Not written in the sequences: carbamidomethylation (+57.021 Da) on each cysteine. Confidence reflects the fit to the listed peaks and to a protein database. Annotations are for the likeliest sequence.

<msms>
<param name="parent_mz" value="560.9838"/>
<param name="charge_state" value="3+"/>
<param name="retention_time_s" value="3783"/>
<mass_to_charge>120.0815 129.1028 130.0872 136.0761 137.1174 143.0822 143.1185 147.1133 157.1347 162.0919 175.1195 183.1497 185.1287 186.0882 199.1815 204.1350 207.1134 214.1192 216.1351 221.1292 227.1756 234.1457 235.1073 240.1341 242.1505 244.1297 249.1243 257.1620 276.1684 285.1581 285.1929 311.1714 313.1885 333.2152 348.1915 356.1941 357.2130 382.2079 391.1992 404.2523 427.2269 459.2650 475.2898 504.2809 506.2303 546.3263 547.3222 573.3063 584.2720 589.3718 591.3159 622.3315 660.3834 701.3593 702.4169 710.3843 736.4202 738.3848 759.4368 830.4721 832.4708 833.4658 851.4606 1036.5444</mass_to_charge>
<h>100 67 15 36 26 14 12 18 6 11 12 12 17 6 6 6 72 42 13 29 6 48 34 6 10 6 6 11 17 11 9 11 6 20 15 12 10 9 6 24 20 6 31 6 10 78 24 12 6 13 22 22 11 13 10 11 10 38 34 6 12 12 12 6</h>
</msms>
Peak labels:
- y1 +K, 147.1133
- y2 +S, 234.1457
- y3 +V, 333.2152
- y4 +A, 404.2523
- y5 +A, 475.2898
- y6 +A, 546.3263
- y8 +GV, 702.4169
- y9 +G, 759.4368
- y10 +A, 830.4721
- b2 +SF, 235.1073
- b3 +L, 348.1915
- b5 +KD, 591.3159
- b6 +F, 738.3848
- b7 +L, 851.4606
- b10 +AGG, 1036.5444
- y1-H2O, 129.1028
- y1-NH3, 130.0872
- y2-H2O, 216.1351
- b4-NH3, 459.2650
- b5-H2O, 573.3063
- b7-H2O, 833.4658
- a2, 207.1134
- a6, 710.3843
- internal-AA, 143.0822
- internal-LA-CO, 157.1347
- internal-LA, 185.1287
- internal-AGG, 186.0882
- internal-GGV, 214.1192
- internal-LAG, 242.1505
- internal-KD, 244.1297
- internal-AGGV, 285.1581
- internal-VAAA, 313.1885
- internal-LKD, 357.2130
- internal-KDF, 391.1992
- internal-FLKD, 504.2809
- Imm-F, 120.0815
Best candidate: SFLKDFLAGGVAAAVSK (confidence 99%)
Molecular formula: C78H125N19O22; Mass error: +2.9 ppm; Backbone bonds with an ion: 14 of 16; Order not fixed by the main ion series: S1-F2, K4-D5

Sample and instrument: The biological material was derived from Homo sapiens. Cell lysates digested; peptides fractionated (HLB fractions), phosphopeptides enriched by IMAC (fractions 1, 2-3) or TiO2 (elutions 1, 2); non-enriched peptides also analysed; LC-MS/MS on Q Exactive, duplicate injections. Fragmentation type: HCD.